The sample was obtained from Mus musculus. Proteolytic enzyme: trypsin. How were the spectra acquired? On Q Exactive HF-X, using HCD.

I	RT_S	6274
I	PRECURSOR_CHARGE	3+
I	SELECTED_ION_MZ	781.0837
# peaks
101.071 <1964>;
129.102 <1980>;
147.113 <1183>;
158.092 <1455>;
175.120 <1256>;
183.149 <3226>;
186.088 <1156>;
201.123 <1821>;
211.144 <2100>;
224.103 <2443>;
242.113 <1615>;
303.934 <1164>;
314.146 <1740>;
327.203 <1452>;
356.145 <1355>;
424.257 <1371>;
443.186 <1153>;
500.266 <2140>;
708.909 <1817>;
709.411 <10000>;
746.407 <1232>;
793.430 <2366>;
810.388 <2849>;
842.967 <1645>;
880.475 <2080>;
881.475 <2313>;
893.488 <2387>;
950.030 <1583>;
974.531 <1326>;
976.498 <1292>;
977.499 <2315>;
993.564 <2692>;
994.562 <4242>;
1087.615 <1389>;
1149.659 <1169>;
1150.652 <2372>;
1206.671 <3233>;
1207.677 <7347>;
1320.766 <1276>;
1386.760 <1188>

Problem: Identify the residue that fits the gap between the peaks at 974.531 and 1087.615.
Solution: They sit 113.084 apart, and that matches leucine or isoleucine (L/I) (residue mass 113.084).

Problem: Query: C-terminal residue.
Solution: Arginine, R.

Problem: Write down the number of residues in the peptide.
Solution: Its length is 21 residues.

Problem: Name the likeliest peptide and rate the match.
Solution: {"NAQELTVAQGEILEVLDQSKR": "almost certain, 99%"}

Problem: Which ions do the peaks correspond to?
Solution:
b8-NH3 810.388
y16^2 893.488
y14^2 793.430
immonium Q 101.071
b3 314.146
y15^2 842.967
y17^2 950.030
a2 158.092
y9 1087.615
y8 974.531
y1 175.120
y6 746.407
y12 1386.760
b2 186.088
b4 443.186
Probable second peptide in the scan: GSPLGGVITNYLLEK/2 at m/z 780.94, with y1 147.113, b3 242.113, y7 880.475, y8 993.564, y10 1149.659, y11 1206.671